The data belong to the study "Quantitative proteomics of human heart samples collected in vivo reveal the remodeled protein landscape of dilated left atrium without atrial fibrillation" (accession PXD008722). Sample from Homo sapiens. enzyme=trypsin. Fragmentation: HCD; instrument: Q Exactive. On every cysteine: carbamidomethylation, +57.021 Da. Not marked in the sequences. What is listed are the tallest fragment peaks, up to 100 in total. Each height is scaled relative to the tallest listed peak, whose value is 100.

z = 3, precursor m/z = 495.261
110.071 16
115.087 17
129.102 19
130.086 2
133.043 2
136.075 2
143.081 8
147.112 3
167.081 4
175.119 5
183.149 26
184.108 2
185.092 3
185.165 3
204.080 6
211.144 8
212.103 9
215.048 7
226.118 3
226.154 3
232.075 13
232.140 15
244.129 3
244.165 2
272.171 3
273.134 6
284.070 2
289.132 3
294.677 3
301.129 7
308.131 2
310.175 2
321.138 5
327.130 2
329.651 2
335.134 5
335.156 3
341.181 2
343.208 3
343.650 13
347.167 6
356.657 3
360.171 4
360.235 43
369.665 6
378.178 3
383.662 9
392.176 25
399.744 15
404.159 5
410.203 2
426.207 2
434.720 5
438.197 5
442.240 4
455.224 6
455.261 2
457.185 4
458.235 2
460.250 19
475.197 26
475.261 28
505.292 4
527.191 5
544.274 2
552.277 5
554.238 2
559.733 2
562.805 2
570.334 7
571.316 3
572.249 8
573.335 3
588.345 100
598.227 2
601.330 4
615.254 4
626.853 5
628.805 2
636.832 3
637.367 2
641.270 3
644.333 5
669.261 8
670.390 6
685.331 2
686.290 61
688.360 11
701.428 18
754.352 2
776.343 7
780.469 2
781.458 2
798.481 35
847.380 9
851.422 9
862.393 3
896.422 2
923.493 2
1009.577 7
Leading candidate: ACKDPNPIIDGRK
Confidence: almost certain, 99%
Modified residues: only the fixed ones
Calculated mass: 1482.7613 Da
Share of listed intensity explained: 68%
Bonds covered: 10 of 12
Precursor neutral mass: 1482.761 Da
Order not fixed by the main ion series: A1-C2, G11-R12
Fragment matches: 129.10: y1-H2O, 130.09: y1-NH3, 133.04: imm C(cam), 147.11: y1, 183.15: internal PI-CO, 184.11: internal PN-CO, 204.08: a2, 211.14: internal PI, 212.10: internal PN, 232.08: b2, 244.13: internal KD, 289.13: internal CK, 294.68: y5²⁺, 327.13: internal DPN, 335.13: b6-NH3²⁺, 341.18: internal KDP, 343.21: y3-NH3, 343.65: b6²⁺, 360.17: b3, 360.24: y3, 383.66: b7-NH3²⁺, 392.18: b7²⁺, 399.74: y7²⁺, 404.16: internal CKD, 442.24: internal IDGR, 455.22: internal KDPN, 457.19: b4-H2O, 458.24: y4-NH3, 475.20: b4, 475.26: y4, 505.29: y9²⁺, 554.24: b5-H2O, 562.81: y10²⁺, 570.33: y5-H2O, 571.32: y5-NH3, 572.25: b5, 588.35: y5, 626.85: y11²⁺, 669.26: b6-NH3, 686.29: b6, 701.43: y6, 780.47: y7-H2O, 781.46: y7-NH3, 798.48: y7, 896.42: b8, 1009.58: y9